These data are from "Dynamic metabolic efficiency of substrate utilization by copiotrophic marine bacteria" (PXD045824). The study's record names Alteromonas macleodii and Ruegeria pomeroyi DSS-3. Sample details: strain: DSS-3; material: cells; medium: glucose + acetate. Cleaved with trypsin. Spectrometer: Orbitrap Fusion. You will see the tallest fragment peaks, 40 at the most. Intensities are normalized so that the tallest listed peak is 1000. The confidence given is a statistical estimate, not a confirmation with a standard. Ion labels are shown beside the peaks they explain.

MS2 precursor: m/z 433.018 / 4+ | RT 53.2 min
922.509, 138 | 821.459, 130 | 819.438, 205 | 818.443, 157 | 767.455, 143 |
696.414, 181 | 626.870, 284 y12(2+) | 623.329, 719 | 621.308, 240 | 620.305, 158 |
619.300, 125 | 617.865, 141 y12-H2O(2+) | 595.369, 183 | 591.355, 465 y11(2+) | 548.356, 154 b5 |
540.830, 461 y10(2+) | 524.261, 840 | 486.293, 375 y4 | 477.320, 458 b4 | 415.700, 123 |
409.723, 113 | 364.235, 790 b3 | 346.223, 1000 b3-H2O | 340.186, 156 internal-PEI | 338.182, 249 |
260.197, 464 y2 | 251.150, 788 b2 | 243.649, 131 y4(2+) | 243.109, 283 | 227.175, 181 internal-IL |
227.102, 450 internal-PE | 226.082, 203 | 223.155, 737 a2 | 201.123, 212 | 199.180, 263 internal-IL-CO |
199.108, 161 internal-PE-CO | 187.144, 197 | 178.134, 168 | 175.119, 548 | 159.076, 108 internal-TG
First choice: HILIATGGRPVKPEIK [highly likely, 90%]
Mods: none | Matched intensity: 59% | Backbone bonds with an ion: 7 of 15 | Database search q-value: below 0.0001 | Measured neutral mass: 1728.043 Da